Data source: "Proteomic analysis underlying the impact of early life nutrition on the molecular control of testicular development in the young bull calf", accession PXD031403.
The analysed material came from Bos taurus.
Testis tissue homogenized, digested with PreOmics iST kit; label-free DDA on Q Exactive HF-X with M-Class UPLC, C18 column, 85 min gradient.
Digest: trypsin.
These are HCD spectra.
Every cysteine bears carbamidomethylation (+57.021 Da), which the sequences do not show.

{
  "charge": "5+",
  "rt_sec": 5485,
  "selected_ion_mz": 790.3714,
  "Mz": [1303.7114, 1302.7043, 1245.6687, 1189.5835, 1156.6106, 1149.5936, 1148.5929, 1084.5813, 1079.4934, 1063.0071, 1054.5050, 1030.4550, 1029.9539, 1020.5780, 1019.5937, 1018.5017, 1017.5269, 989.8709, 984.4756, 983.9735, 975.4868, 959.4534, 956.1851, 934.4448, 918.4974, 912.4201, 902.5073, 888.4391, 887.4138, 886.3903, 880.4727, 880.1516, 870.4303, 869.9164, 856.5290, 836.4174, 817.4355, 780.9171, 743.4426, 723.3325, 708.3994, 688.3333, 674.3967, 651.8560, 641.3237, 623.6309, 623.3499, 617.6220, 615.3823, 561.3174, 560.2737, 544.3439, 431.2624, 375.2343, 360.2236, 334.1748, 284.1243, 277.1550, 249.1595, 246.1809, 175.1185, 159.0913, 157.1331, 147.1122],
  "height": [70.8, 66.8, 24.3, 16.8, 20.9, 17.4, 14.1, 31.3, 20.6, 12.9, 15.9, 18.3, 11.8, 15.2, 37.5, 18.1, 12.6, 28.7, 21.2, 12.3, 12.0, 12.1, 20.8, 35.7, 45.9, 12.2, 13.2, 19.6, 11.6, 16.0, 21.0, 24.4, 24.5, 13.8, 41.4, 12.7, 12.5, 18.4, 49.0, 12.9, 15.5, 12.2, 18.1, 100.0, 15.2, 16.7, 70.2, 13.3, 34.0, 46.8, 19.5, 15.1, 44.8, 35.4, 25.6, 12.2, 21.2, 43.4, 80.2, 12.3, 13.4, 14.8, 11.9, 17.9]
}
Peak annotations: 175.12 y1+ +R; 375.23 y3+ +TV; 561.32 y4+ +W; 674.40 y5+ +L; 902.51 y7+ +LD; 1017.53 y8+ +D; 1189.58 y10+ +GD; 688.33 y12++ +GE; 912.42 y16++; 887.41 b7+; 984.48 b8+ +P; 641.32 b11++ +SPL; 869.92 b15++; 934.44 b16++ +E; 983.97 b17++ +V; 1063.01 b19++ +SA; 723.33 b6-NH3+; 1054.51 b9-NH3+; 1018.50 b18-H2O++; 159.09 Imm-W
Likeliest peptide: NLHTHHFPSPLTNNQEVSAFGEDGEGDDLDLWTVR 90%
Chemical formula: C172H251N49O59
Calculated monoisotopic mass: 3946.8147 Da
Mass error: +1.5 ppm
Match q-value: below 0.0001
Protein: Stromal cell-derived factor 2-like protein 1 (SDF2L1, Q3T083)
Location: 114-148
Apparently also in the isolation window: YLGPEYLQAIANVK [z=2] - 147.11 y1+; 246.18 y2+; 277.16 b2+; 334.17 b3+; 360.22 y3+; 431.26 y4+; 544.34 y5+; 560.27 b5+; 615.38 y6+; 743.44 y7+; 836.42 b7+; 856.53 y8+; 1148.59 b10+; 1302.70 y12+